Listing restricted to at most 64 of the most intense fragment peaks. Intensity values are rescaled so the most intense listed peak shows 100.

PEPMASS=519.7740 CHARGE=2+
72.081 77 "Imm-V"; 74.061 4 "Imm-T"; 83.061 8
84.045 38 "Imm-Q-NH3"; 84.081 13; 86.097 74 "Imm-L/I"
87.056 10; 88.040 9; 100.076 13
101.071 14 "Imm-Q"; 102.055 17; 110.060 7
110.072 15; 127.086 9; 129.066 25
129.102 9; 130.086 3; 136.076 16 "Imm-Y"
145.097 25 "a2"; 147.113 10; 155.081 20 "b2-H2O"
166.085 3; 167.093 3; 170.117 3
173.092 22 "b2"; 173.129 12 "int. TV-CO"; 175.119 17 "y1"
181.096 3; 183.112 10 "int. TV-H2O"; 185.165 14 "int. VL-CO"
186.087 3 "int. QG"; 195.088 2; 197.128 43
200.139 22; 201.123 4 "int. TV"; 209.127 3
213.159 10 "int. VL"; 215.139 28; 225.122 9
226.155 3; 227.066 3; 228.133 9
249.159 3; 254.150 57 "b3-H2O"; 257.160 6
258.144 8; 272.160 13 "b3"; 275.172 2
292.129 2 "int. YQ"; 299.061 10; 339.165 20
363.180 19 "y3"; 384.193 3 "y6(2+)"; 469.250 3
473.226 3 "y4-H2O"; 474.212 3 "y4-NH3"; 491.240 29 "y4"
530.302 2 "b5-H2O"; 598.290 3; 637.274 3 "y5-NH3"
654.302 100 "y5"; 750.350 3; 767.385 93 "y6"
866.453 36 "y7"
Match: ATVLYQGMR
Estimated confidence: confident, 99%
Alternative assignments: none in contention
Elemental formula: C45H75N13O13S
Bond coverage: 6 of 8
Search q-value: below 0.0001

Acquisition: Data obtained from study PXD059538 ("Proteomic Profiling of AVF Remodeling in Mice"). The sample was obtained from Mus musculus. Sample conditions: material: inferior vena cava tissue; time: postoperative day 7. The peptides come from proteins digested with trypsin. The mass spectrometer used for acquisition was Q Exactive HF.